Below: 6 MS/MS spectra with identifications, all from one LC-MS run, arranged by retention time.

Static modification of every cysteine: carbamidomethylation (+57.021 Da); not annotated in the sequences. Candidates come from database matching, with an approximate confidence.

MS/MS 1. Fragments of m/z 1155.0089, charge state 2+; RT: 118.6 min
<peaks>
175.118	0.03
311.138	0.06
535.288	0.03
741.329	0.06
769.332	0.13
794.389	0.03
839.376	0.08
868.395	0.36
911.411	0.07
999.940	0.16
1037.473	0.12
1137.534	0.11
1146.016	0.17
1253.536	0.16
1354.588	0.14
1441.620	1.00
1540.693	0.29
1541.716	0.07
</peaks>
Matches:
#1 YFFSSHVSTSEGGECSSTAIR (confidence 0.90)
Calculated monoisotopic mass: 2308.0066 Da
Precursor error: -1.5 ppm
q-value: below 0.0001
Neutral mass: 2308.003 Da
Order taken from the database: Y1-F2, F3-S5, S10-E11, G12-E14, C15-I20
Fragment ions: 175.12 y1+, 794.39 y7+, 1037.47 y10+, 1253.54 y12+, 1354.59 y13+, 1441.62 y14+, 1540.69 y15+, 839.38 y16++, 999.94 y19++, 311.14 b2+, 769.33 b6+, 868.40 b7+, 741.33 a6+, 1146.02 p-H2O++

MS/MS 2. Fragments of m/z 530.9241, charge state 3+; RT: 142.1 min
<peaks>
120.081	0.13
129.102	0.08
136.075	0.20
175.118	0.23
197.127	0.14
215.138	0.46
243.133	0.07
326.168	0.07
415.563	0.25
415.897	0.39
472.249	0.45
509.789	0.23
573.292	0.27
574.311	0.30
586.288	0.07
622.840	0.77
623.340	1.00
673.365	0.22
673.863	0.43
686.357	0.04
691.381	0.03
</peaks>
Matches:
#1 QMEAIINSMTPAER (confidence 0.90)
Calculated monoisotopic mass: 1589.7542 Da
Precursor error: -2.3 ppm
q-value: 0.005
Neutral mass: 1589.750 Da
Order taken from the database: Q1-I6, N7-M9, P11-E13
Fragment ions: 175.12 y1+, 472.25 y4+, 573.29 y5+, 686.36 b6+

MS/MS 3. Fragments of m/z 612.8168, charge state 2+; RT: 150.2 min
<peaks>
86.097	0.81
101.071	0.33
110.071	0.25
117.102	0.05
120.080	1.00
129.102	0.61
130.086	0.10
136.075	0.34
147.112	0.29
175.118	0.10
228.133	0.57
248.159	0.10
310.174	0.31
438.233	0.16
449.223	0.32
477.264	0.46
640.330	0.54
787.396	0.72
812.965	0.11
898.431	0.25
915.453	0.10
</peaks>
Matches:
#1 (pyro)-QVVQFYTQTK (confidence 0.99)
Calculated monoisotopic mass: 1223.6186 Da
Precursor error: +0.3 ppm
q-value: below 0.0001
Neutral mass: 1223.619 Da
Order taken from the database: Q1-V3, T7-Q8
Fragment ions: 147.11 y1+, 248.16 y2+, 477.26 y4+, 640.33 y5+, 787.40 y6+, 915.45 y7+, 310.17 b3+, 438.23 b4+, 129.10 y1-H2O+, 130.09 y1-NH3+, 898.43 y7-NH3+, 449.22 y7-H2O++, 228.13 internal VQ, 101.07 imm(Q), 120.08 imm(F), 136.08 imm(Y)

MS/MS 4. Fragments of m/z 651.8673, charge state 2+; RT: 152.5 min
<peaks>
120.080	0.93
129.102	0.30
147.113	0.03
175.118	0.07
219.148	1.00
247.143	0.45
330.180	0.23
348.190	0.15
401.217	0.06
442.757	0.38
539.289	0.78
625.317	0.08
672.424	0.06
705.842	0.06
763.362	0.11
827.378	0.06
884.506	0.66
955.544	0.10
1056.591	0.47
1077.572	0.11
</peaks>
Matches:
#1 FVTAPDGELLIK (confidence 0.90)
Calculated monoisotopic mass: 1301.7231 Da
Precursor error: -2.3 ppm
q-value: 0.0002
Neutral mass: 1301.720 Da
Order taken from the database: F1-V2, P5-D6, G7-I11
Fragment ions: 147.11 y1+, 672.42 y6+, 884.51 y8+, 442.76 y8++, 955.54 y9+, 1056.59 y10+, 247.14 b2+, 348.19 b3+, 129.10 y1-H2O+, 330.18 b3-H2O+, 401.22 b4-H2O+, 219.15 a2+, 625.32 internal PDGELL, 120.08 imm(F)

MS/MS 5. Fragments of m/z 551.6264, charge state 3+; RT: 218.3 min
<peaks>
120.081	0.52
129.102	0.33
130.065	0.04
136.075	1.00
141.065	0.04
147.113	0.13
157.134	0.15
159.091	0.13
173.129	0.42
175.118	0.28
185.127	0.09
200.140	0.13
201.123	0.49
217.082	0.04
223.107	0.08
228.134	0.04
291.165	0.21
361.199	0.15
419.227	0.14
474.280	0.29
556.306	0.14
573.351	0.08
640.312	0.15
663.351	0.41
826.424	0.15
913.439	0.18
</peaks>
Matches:
#1 SLQNIALSYLMQSGK (confidence 0.99)
Calculated monoisotopic mass: 1651.8603 Da
Precursor error: -1.8 ppm
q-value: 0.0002
Neutral mass: 1651.857 Da
Order taken from the database: S1-L2, Q3-I5, A6-L7, L10-M11, S13-G14
Fragment ions: 147.11 y1+, 291.17 y3+, 419.23 y4+, 663.35 y6+, 826.42 y7+, 913.44 y8+, 201.12 b2+, 556.31 b5+, 129.10 y1-H2O+, 173.13 a2+, 157.13 internal IA-CO, 185.13 internal IA, 200.14 internal NI-CO, 228.13 internal NI, 136.08 imm(Y)

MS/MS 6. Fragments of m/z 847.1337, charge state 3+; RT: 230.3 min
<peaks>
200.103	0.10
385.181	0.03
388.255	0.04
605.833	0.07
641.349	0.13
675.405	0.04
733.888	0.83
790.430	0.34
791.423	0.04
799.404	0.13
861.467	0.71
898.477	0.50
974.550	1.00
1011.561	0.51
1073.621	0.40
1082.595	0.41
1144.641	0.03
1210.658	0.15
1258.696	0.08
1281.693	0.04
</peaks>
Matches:
#1 VLDREWVLAQANAVLADSTVAAVK (confidence 0.99)
Calculated monoisotopic mass: 2538.3806 Da
Precursor error: -0.5 ppm
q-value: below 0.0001
Neutral mass: 2538.379 Da
Order taken from the database: V1-W6, N12-A13, S18-V20, A21-K24
Fragment ions: 388.26 y4+, 675.41 y7+, 790.43 y8+, 861.47 y9+, 974.55 y10+, 1073.62 y11+, 1258.70 y13+, 799.40 b6+, 898.48 b7+, 1011.56 b8+, 1082.60 b9+, 1210.66 b10+, 605.83 b10++, 1281.69 b11+, 641.35 b11++, 733.89 b13++, 200.10 internal AQ, 385.18 internal AQAN

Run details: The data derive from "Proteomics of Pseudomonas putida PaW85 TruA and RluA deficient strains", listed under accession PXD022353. The sample analysed here came from Pseudomonas putida KT2440. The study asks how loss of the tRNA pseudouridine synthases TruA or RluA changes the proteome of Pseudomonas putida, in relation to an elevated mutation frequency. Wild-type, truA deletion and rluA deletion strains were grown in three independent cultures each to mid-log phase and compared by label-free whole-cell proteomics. Proteins were subjected to digestion with trypsin. Spectra from LTQ Orbitrap XL.